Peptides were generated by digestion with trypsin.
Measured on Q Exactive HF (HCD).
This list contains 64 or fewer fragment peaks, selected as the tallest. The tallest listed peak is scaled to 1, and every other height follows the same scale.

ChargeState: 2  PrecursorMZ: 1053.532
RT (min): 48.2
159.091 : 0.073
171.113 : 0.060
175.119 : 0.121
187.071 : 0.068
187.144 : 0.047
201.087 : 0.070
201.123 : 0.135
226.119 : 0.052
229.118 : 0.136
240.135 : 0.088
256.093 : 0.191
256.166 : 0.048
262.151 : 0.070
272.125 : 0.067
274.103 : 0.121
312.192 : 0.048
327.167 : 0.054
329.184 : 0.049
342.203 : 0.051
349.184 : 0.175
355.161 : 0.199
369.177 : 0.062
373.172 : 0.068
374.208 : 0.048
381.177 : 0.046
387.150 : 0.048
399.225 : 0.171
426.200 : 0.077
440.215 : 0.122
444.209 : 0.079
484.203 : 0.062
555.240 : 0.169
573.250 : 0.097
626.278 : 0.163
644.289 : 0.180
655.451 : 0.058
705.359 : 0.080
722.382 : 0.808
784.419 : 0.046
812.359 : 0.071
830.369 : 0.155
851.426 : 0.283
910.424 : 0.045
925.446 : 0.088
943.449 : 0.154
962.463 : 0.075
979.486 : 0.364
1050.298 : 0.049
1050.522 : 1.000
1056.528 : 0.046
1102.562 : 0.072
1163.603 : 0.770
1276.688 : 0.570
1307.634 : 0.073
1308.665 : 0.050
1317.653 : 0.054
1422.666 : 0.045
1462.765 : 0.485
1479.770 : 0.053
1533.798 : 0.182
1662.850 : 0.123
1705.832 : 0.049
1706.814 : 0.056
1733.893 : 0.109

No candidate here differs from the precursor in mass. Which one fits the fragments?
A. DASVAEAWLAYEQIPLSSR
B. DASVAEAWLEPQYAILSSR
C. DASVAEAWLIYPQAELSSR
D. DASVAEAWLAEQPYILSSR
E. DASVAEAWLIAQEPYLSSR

It is E, DASVAEAWLIAQEPYLSSR. Count the b and y ions that match: 17 for A, 17 for B, 19 for C, 17 for D and 22 for E.

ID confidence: 99%
Fragment matches:
159.091,immonium W
171.113,int(VA)
175.119,y1+
187.071,b2+
201.087,int(AE)
201.123,int(LS)
256.093,b3-H2O+
262.151,y2+
272.125,int(AEA)
274.103,b3+
329.184,int(ASVA)
349.184,y3+
355.161,b4-H2O+
373.172,b4+
374.208,int(PYL)
426.200,b5-H2O+
444.209,b5+
555.240,b6-H2O+
573.250,b6+
626.278,b7-H2O+
644.289,b7+
705.359,y6-NH3+
722.382,y6+
812.359,b8-H2O+
830.369,b8+
851.426,y7+
925.446,b9-H2O+
943.449,b9+
962.463,y8-NH3+
979.486,y8+
1050.522,y9+
1056.528,b10+
1163.603,y10+
1276.688,y11+
1462.765,y12+
1533.798,y13+
1662.850,y14+
1733.893,y15+